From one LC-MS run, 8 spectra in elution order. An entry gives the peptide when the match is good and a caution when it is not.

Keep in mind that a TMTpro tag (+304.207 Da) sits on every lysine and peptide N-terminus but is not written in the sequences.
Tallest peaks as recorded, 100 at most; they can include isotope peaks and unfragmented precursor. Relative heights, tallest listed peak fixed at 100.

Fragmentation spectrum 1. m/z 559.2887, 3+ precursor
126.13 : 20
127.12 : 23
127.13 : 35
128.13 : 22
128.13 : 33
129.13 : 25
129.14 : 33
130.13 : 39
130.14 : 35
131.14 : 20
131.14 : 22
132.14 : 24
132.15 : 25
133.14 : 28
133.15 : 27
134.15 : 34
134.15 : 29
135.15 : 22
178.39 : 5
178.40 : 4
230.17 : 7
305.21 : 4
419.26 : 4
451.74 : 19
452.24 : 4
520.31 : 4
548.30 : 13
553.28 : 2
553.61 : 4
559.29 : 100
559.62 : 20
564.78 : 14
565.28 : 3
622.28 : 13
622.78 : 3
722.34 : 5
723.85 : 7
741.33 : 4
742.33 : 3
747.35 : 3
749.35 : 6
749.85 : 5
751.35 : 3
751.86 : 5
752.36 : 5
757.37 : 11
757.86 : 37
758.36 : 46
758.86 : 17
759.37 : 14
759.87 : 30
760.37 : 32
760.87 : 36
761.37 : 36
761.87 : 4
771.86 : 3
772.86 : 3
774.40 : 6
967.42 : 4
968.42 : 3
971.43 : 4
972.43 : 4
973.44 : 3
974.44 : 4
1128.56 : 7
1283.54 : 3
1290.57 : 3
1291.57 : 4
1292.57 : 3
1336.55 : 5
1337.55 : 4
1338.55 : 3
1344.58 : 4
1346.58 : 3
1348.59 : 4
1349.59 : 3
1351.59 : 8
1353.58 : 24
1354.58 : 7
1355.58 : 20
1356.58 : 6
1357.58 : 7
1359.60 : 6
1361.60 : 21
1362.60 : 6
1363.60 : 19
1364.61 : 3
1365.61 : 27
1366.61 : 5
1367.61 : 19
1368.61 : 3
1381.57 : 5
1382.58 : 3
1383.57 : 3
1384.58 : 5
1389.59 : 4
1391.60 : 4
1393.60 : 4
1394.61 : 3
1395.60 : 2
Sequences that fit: no peptide assigned

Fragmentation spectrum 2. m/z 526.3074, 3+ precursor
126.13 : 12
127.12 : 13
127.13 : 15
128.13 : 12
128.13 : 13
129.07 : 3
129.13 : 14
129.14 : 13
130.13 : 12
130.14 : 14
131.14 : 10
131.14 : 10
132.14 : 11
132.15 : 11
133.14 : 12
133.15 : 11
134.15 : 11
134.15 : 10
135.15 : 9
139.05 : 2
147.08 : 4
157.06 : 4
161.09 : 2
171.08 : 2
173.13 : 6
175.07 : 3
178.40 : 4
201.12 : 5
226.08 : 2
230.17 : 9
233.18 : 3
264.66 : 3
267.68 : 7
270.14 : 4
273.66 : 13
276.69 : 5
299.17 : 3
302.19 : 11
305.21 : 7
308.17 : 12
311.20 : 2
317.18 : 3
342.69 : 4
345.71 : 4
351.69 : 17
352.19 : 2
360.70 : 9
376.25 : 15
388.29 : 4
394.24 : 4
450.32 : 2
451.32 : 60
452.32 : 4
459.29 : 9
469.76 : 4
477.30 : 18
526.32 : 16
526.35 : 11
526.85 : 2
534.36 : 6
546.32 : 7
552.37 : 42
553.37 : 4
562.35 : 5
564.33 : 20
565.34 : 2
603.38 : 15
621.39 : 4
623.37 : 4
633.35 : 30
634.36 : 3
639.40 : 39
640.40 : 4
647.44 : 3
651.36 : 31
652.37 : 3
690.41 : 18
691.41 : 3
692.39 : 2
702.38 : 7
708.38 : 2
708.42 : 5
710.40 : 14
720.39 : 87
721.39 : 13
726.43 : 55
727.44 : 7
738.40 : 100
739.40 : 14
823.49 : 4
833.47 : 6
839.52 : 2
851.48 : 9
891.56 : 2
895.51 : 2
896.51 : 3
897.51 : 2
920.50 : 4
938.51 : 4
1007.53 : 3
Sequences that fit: {"ATSSSISSTK": 0.99}
Identified fragments:
mz,ion
451.32,y1 +K
552.37,y2 +T
276.69,y2^2+
639.40,y3 +S
726.43,y4 +S
839.52,y5 +I
376.25,b1 +A
477.30,b2 +T
564.33,b3 +S
651.36,b4 +S
738.40,b5 +S
851.48,b6 +I
938.51,b7 +S
534.36,y2-18
267.68,y2-18^2+
621.39,y3-18
311.20,y3-18^2+
708.42,y4-18
459.29,b2-18
546.32,b3-18
633.35,b4-18
720.39,b5-18
833.47,b6-18
920.50,b7-18
1007.53,b8-18
623.37,a4
710.40,a5
823.49,a6
147.08,int(SS-28)
157.06,int(SS-18)
173.13,int(SI-28)
175.07,int(SS)
201.12,int(SI)
305.21,cleaved tag
126.13,reporter ion
127.12,reporter ion
127.13,reporter ion
128.13,reporter ion
128.13,reporter ion
129.13,reporter ion
129.14,reporter ion
130.13,reporter ion
130.14,reporter ion
131.14,reporter ion
131.14,reporter ion
132.14,reporter ion
132.15,reporter ion
133.14,reporter ion
133.15,reporter ion
134.15,reporter ion
134.15,reporter ion
135.15,reporter ion
452.32,y1 iso1
553.37,y2 iso1
565.34,b3 iso1
634.36,b4-18 iso1
640.40,y3 iso1
652.37,b4 iso1
721.39,b5-18 iso1
727.44,y4 iso1
739.40,b5 iso1

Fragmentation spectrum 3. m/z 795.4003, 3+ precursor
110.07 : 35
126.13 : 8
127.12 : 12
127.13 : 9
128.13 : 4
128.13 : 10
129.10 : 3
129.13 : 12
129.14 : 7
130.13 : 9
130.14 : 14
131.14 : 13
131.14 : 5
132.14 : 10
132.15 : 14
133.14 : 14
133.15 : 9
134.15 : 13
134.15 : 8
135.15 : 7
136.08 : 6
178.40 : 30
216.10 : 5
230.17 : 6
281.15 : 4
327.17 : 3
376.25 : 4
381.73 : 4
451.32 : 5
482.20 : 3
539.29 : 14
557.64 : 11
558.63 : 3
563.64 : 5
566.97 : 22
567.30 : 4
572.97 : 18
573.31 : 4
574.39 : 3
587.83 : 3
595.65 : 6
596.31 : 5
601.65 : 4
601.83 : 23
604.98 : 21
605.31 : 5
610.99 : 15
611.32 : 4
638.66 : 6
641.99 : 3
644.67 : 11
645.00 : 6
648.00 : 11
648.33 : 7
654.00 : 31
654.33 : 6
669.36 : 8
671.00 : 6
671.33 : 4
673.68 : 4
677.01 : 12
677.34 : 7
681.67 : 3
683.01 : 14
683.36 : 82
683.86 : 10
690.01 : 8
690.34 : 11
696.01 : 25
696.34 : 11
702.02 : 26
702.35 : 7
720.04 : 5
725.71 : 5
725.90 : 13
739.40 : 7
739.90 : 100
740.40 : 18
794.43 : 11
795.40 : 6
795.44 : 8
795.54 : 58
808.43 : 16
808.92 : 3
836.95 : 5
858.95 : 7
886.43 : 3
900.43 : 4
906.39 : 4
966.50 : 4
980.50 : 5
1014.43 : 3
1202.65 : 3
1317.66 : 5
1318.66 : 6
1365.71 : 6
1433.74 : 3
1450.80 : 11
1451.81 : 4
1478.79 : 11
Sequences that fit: {"ATERPNTGAYLHTNESGVY": 0.99}
Identified fragments:
mz,ion
281.15,y2 +VY
906.39,y8
376.25,b1 +A
381.73,b4^2+ +TER
1202.65,b9
601.83,b9^2+
1365.71,b10 +Y
683.36,b10^2+
1478.79,b11 +L
739.90,b11^2+
808.43,b12^2+ +H
858.95,b13^2+ +T
980.50,b15^2+ +NE
1450.80,a11
795.40,prec^3+
482.20,int(HTNE)
110.07,immonium H
136.08,immonium Y
126.13,reporter ion
127.12,reporter ion
127.13,reporter ion
128.13,reporter ion
128.13,reporter ion
129.13,reporter ion
129.14,reporter ion
130.13,reporter ion
130.14,reporter ion
131.14,reporter ion
131.14,reporter ion
132.14,reporter ion
132.15,reporter ion
133.14,reporter ion
133.15,reporter ion
134.15,reporter ion
134.15,reporter ion
135.15,reporter ion
683.86,b10^2+ iso1
740.40,b11^2+ iso1
808.92,b12^2+ iso1
1451.81,a11 iso1

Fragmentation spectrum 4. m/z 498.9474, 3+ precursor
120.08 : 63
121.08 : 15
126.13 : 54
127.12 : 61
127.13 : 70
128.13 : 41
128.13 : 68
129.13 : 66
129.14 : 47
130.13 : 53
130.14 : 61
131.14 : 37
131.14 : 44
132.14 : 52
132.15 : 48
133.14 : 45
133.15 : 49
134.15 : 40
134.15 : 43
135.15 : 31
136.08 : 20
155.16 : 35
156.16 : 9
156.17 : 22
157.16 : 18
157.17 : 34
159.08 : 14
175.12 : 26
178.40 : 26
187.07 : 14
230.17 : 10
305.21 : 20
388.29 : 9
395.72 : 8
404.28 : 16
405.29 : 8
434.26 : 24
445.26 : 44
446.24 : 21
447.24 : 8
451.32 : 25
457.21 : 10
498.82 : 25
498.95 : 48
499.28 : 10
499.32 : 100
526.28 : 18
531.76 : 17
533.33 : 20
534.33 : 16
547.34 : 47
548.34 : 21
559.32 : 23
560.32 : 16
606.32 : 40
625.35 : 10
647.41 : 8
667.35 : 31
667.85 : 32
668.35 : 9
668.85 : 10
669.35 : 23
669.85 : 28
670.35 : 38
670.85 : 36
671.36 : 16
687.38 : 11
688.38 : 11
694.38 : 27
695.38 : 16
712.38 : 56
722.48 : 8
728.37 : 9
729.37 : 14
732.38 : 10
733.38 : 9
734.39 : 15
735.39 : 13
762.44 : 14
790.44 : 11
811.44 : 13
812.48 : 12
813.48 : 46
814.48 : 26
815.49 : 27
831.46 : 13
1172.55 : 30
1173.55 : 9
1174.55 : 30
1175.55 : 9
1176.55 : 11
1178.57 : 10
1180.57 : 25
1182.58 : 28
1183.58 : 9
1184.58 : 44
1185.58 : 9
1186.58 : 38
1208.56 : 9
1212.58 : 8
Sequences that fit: {"ELM[Oxidation]LQLAAER at M+1": 0.90}
Identified fragments:
mz,ion
175.12,y1 +R
446.24,y4 +AAE
559.32,y5 +L
687.38,y6 +Q
434.26,b1 +E
547.34,b2 +L
694.38,b3 +M[Oxidation]
670.35,y6-17
305.21,cleaved tag
126.13,reporter ion
127.12,reporter ion
127.13,reporter ion
128.13,reporter ion
128.13,reporter ion
129.13,reporter ion
129.14,reporter ion
130.13,reporter ion
130.14,reporter ion
131.14,reporter ion
131.14,reporter ion
132.14,reporter ion
132.15,reporter ion
133.14,reporter ion
133.15,reporter ion
134.15,reporter ion
134.15,reporter ion
135.15,reporter ion
447.24,y4 iso1
548.34,b2 iso1
560.32,y5 iso1
671.36,y6-17 iso1
688.38,y6 iso1
695.38,b3 iso1

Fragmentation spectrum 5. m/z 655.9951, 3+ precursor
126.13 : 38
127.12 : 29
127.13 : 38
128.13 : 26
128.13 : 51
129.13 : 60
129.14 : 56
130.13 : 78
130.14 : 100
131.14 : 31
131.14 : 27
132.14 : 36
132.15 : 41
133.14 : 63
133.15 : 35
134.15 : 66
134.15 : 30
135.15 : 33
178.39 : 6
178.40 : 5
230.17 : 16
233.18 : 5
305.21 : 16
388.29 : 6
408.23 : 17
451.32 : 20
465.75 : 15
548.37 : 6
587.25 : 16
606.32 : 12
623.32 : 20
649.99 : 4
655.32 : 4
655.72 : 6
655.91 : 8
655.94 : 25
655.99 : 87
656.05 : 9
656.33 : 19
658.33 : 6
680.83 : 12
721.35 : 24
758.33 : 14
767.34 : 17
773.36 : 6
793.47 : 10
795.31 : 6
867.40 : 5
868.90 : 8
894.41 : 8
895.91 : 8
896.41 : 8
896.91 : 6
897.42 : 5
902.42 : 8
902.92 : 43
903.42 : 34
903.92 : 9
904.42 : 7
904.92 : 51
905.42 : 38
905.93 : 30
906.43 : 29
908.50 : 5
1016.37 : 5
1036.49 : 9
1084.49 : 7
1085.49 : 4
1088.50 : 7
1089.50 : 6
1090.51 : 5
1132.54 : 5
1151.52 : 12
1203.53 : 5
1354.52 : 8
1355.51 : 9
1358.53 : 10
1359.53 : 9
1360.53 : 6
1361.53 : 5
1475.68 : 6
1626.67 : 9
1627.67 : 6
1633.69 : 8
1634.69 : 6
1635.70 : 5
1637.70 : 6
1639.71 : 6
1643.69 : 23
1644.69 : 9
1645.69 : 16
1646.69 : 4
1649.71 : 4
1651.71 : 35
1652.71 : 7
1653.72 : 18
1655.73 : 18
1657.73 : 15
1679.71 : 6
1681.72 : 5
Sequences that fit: {"WDDISDDVQDK, carrying a sodium ion in place of a proton (+21.982 Da) at an undetermined site": 0.90}
Identified fragments:
mz,ion
451.32,y1 +K
793.47,y4 +VQD
465.75,y5^2+ +D[Cation:Na]
1132.54,y7 +SD
623.32,y8^2+ +I
680.83,y9^2+ +D
1475.68,y10 +D
606.32,b2 +WD
721.35,b3 +D
1036.49,b6 +ISD
649.99,prec-18^3+
655.99,prec^3+
305.21,cleaved tag
126.13,reporter ion
127.12,reporter ion
127.13,reporter ion
128.13,reporter ion
128.13,reporter ion
129.13,reporter ion
129.14,reporter ion
130.13,reporter ion
130.14,reporter ion
131.14,reporter ion
131.14,reporter ion
132.14,reporter ion
132.15,reporter ion
133.14,reporter ion
133.15,reporter ion
134.15,reporter ion
134.15,reporter ion
135.15,reporter ion
656.33,prec^3+ iso1

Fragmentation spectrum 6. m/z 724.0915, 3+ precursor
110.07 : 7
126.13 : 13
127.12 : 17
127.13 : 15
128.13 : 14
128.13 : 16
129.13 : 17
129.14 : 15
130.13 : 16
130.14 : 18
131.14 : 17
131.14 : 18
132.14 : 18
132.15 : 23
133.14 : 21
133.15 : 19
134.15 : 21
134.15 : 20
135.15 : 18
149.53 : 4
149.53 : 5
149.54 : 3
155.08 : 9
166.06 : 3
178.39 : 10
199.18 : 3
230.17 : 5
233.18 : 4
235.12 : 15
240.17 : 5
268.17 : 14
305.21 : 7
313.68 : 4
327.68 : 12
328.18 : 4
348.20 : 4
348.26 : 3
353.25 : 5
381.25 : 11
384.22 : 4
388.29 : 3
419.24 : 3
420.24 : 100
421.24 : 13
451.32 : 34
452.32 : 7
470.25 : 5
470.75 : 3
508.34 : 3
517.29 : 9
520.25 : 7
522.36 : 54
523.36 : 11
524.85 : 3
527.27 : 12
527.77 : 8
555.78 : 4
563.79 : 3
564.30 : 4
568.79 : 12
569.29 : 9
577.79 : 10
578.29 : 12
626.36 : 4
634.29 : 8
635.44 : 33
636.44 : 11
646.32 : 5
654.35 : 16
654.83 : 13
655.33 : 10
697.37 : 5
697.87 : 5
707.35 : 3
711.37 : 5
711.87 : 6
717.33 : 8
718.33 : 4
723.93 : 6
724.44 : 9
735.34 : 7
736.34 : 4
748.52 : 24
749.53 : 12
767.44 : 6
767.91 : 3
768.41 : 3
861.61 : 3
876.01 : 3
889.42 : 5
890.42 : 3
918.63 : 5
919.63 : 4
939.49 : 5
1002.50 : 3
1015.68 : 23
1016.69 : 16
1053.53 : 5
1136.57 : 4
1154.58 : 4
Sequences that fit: {"DPHLGDNTPGILIAK at M+1": 0.99}
Identified fragments:
mz,ion
451.32,y1 +K
522.36,y2 +A
635.44,y3 +I
748.52,y4 +L
861.61,y5 +I
918.63,y6 +G
1015.68,y7 +P
508.34,y7^2+
420.24,b1 +D
517.29,b2 +P
654.35,b3 +H
327.68,b3^2+
767.44,b4 +L
384.22,b4^2+
939.49,b6 +GD
470.25,b6^2+
1053.53,b7 +N
527.27,b7^2+
1154.58,b8 +T
577.79,b8^2+
654.83,b10^2+ +PG
711.37,b11^2+ +I
767.91,b12^2+ +L
1136.57,b8-18
568.79,b8-18^2+
646.32,b10-17^2+
626.36,a3
155.08,int(PG)
235.12,int(PH)
268.17,int(PGI)
348.20,int(PHL)
381.25,int(PGIL)
520.25,int(PHLGD)
634.29,int(PHLGDN)
110.07,immonium H
305.21,cleaved tag
126.13,reporter ion
127.12,reporter ion
127.13,reporter ion
128.13,reporter ion
128.13,reporter ion
129.13,reporter ion
129.14,reporter ion
130.13,reporter ion
130.14,reporter ion
131.14,reporter ion
131.14,reporter ion
132.14,reporter ion
132.15,reporter ion
133.14,reporter ion
133.15,reporter ion
134.15,reporter ion
134.15,reporter ion
135.15,reporter ion
328.18,b3^2+ iso1
421.24,b1 iso1
452.32,y1 iso1
470.75,b6^2+ iso1
523.36,y2 iso1
527.77,b7^2+ iso1
569.29,b8-18^2+ iso1
578.29,b8^2+ iso1
636.44,y3 iso1
655.33,b10^2+ iso1
711.87,b11^2+ iso1
749.53,y4 iso1
768.41,b12^2+ iso1
919.63,y6 iso1
1016.69,y7 iso1

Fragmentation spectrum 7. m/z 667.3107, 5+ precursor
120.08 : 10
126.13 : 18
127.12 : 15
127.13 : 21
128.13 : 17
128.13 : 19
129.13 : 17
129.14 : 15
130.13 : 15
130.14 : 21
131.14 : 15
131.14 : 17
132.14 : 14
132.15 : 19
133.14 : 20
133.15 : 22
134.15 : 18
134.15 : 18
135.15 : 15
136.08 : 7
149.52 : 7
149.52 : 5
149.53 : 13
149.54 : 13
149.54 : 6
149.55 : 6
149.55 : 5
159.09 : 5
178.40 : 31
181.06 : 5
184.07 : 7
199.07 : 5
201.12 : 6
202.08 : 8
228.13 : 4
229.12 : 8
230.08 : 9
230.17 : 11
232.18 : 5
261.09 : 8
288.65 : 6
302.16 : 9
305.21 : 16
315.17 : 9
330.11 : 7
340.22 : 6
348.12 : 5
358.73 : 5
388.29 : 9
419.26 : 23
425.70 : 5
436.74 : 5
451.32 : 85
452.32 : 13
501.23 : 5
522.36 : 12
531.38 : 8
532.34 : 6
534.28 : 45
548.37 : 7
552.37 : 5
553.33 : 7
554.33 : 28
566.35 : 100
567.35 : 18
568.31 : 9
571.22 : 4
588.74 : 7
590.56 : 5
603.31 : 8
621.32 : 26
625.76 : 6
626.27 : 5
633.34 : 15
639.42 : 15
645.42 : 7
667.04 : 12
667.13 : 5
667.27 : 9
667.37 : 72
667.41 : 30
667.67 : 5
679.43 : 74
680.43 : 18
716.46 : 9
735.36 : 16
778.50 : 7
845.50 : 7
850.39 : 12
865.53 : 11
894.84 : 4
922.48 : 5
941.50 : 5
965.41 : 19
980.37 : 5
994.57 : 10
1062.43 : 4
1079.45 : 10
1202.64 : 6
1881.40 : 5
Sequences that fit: {"NDSNDDNNGNNNNDASNLMESVLDK at M+1": 0.90}
Identified fragments:
mz,ion
451.32,y1 +K
566.35,y2 +D
679.43,y3 +L
340.22,y3^2+
778.50,y4 +V
865.53,y5 +S
994.57,y6 +E
419.26,b1 +N
534.28,b2 +D
621.32,b3 +S
735.36,b4 +N
850.39,b5 +D
965.41,b6 +D
1079.45,b7 +N
603.31,b3-18
1062.43,b7-17
184.07,int(SN-18)
201.12,int(LD-28)
202.08,int(SN)
228.13,int(NL)
229.12,int(LD)
230.08,int(ND)
261.09,int(ME)
315.17,int(SNL)
330.11,int(MES-18)
348.12,int(MES)
305.21,cleaved tag
126.13,reporter ion
127.12,reporter ion
127.13,reporter ion
128.13,reporter ion
128.13,reporter ion
129.13,reporter ion
129.14,reporter ion
130.13,reporter ion
130.14,reporter ion
131.14,reporter ion
131.14,reporter ion
132.14,reporter ion
132.15,reporter ion
133.14,reporter ion
133.15,reporter ion
134.15,reporter ion
134.15,reporter ion
135.15,reporter ion
452.32,y1 iso1
567.35,y2 iso1
680.43,y3 iso1

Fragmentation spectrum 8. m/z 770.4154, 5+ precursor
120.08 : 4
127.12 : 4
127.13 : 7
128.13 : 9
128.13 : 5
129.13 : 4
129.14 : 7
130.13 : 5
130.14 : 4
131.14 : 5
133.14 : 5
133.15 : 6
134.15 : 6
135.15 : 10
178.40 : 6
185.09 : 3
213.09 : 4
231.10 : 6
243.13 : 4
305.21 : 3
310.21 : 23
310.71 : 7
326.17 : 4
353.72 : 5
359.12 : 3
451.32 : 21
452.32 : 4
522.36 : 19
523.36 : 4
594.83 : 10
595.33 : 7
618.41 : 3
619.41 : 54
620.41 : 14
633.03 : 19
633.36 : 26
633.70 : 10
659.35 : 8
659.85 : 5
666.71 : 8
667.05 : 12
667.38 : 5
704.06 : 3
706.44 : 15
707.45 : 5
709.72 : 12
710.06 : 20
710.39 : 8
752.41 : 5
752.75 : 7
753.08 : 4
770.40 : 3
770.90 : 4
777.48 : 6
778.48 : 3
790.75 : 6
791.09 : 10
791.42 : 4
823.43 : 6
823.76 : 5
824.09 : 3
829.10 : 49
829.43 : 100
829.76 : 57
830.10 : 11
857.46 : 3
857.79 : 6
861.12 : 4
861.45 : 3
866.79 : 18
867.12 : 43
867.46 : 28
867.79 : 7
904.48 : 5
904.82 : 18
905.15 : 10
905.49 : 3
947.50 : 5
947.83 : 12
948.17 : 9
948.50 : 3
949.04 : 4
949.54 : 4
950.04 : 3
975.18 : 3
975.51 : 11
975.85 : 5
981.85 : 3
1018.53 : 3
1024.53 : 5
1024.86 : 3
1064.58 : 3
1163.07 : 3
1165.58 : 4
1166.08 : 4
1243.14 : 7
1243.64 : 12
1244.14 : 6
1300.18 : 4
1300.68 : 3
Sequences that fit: {"REAEILGDEFKTEQDDILETEASPAK at M+1": 0.99}
Identified fragments:
mz,ion
451.32,y1 +K
522.36,y2 +A
619.41,y3 +P
310.21,y3^2+
706.44,y4 +S
353.72,y4^2+
777.48,y5 +A
594.83,b8^2+
659.35,b9^2+ +E
949.04,b11^2+ +FK
633.03,b11^3+
666.71,b12^3+ +T
709.72,b13^3+ +E
752.41,b14^3+ +Q
790.75,b15^3+ +D
1243.14,b16^2+ +D
829.10,b16^3+
866.79,b17^3+ +I
904.48,b18^3+ +L
947.50,b19^3+ +E
185.09,int(SP)
213.09,int(TE-18)
231.10,int(TE)
243.13,int(EI)
359.12,int(QDD)
120.08,immonium F
305.21,cleaved tag
127.12,reporter ion
127.13,reporter ion
128.13,reporter ion
128.13,reporter ion
129.13,reporter ion
129.14,reporter ion
130.13,reporter ion
130.14,reporter ion
131.14,reporter ion
133.14,reporter ion
133.15,reporter ion
134.15,reporter ion
135.15,reporter ion
310.71,y3^2+ iso1
452.32,y1 iso1
523.36,y2 iso1
595.33,b8^2+ iso1
620.41,y3 iso1
633.36,b11^3+ iso1
633.70,b11^3+ iso2
659.85,b9^2+ iso1
667.05,b12^3+ iso1
667.38,b12^3+ iso2
707.45,y4 iso1
710.06,b13^3+ iso1
710.39,b13^3+ iso2
752.75,b14^3+ iso1
753.08,b14^3+ iso2
778.48,y5 iso1
791.09,b15^3+ iso1
791.42,b15^3+ iso2
829.43,b16^3+ iso1
829.76,b16^3+ iso2
830.10,b16^3+ iso3
867.12,b17^3+ iso1
867.46,b17^3+ iso2
867.79,b17^3+ iso3
904.82,b18^3+ iso1
905.15,b18^3+ iso2
905.49,b18^3+ iso3
947.83,b19^3+ iso1
948.17,b19^3+ iso2
948.50,b19^3+ iso3
949.54,b11^2+ iso1
950.04,b11^2+ iso2
1243.64,b16^2+ iso1
1244.14,b16^2+ iso2

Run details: The sample was prepared from Saccharomyces cerevisiae. The study profiles proteome and phosphoproteome changes during S-phase progression and mitotic arrest in budding yeast. Triplicate cultures were synchronized in G1 with alpha factor and released into fresh medium (harvested at 30 and 40 min, early and late S-phase) or into nocodazole (harvested at 90 min, mitotic arrest). Samples were multiplexed with TMT isobaric tags. Recorded for this sample: strain: W303; material: cells; genotype: wild type; medium: YEPD (yeast extract, peptone, glucose); method: TMT isobaric labelling. Enzyme: trypsin. Fragmentation was done with HCD.